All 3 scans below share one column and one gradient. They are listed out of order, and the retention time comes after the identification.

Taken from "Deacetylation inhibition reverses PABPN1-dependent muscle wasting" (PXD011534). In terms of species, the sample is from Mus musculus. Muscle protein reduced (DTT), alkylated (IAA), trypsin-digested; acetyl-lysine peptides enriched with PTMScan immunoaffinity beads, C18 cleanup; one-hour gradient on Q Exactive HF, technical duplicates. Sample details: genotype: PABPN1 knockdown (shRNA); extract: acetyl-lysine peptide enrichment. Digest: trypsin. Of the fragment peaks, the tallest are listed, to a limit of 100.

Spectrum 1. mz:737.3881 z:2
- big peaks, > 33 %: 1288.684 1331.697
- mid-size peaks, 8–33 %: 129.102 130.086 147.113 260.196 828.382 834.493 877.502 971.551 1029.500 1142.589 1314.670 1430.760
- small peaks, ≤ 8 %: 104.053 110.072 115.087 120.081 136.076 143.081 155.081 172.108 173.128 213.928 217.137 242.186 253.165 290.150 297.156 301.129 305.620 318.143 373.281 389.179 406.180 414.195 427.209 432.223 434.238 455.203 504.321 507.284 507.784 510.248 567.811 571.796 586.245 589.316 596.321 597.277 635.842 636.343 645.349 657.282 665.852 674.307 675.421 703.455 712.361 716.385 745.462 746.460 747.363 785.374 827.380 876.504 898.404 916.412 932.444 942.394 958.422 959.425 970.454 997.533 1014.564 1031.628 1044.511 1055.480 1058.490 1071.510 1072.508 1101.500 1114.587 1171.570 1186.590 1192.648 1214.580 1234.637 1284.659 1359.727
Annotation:
mz,ion
147.113,y1
260.196,y2
373.281,y3
504.321,y4
675.421,y5
746.460,y6
877.502,y7
1014.564,y8
507.784,y8^2
589.316,y9^2
1234.637,y10
1331.697,y11
143.081,b2
297.156,b4
597.277,b6
970.454,b9
1101.500,b10
1214.580,b11
129.102,y1-H2O
130.086,y1-NH3
242.186,y2-H2O
997.533,y8-NH3
1314.670,y11-NH3
115.087,a2
1186.590,a11
318.143,internal-PGY
389.179,internal-APGY
455.203,internal-PGYH
586.245,internal-PGYHM
657.282,internal-PGYHMA
104.053,immonium M
110.072,immonium H
136.076,immonium Y
ID: AAPGYHMAK[Carbamyl]MIIK 90%
RT: 64.5 min

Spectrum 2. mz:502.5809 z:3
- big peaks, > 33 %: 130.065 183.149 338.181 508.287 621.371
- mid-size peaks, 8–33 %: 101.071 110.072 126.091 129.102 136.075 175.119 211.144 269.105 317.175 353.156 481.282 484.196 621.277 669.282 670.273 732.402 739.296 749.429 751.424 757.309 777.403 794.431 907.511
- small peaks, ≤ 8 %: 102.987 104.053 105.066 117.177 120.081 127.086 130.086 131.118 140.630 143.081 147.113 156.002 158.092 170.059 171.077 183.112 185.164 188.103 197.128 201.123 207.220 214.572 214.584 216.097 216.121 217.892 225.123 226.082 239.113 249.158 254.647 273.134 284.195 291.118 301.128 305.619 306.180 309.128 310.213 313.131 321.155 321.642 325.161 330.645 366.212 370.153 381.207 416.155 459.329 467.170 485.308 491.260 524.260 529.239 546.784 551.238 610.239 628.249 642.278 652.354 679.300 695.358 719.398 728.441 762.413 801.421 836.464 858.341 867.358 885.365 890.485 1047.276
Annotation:
mz,ion
175.119,y1
338.181,y2
508.287,y3
254.647,y3^2
621.371,y4
749.429,y5
836.464,y6
216.097,b2
353.156,b3
484.196,b4
670.273,b5
757.309,b6
885.365,b7
158.092,y1-NH3
321.155,y2-NH3
491.260,y3-NH3
732.402,y5-NH3
467.170,b4-NH3
739.296,b6-H2O
370.153,b6-H2O^2
867.358,b7-H2O
188.103,a2
325.161,a3
642.278,a5
239.113,internal-TH
269.105,internal-HM
284.195,internal-IK[Acetyl]
101.071,immonium Q
104.053,immonium M
110.072,immonium H
126.091,immonium K(ac)-NH3
136.075,immonium Y
ID: NTHMWSQIK[Acetyl]YR 99%
RT: 51.9 min

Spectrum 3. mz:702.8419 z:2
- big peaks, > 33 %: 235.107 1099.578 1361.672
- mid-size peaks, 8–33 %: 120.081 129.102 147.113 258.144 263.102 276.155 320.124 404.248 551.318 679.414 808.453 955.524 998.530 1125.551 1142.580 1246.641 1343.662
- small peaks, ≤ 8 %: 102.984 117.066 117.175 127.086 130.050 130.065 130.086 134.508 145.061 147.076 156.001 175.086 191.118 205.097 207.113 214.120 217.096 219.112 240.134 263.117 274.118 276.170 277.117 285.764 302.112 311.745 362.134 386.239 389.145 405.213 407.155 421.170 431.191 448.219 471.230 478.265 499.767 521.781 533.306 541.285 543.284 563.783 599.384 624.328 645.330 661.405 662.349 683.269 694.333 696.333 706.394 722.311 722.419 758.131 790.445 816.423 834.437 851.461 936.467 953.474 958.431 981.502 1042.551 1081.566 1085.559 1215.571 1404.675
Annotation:
mz,ion
147.113,y1
276.155,y2
404.248,y3
551.318,y4
722.419,y5
851.461,y6
998.530,y7
499.767,y7^2
1085.559,y8
543.284,y8^2
1142.580,y9
645.330,y10^2
263.102,b2
320.124,b3
407.155,b4
683.269,b6
129.102,y1-H2O
130.086,y1-NH3
258.144,y2-H2O
386.239,y3-H2O
533.306,y4-H2O
834.437,y6-NH3
981.502,y7-NH3
1125.551,y9-NH3
302.112,b3-H2O
389.145,b4-H2O
235.107,a2
694.333,p-NH3^2
1404.675,p
117.066,internal-GS-CO
145.061,internal-GS
205.097,internal-FG
276.170,internal-FK
277.117,internal-FE
405.213,internal-FKE
421.170,internal-GSFE
448.219,internal-FEK[Carbamyl]
120.081,immonium F
ID: DFGSFEK[Carbamyl]FKEK 85% / none of these 15%
RT: 50.0 min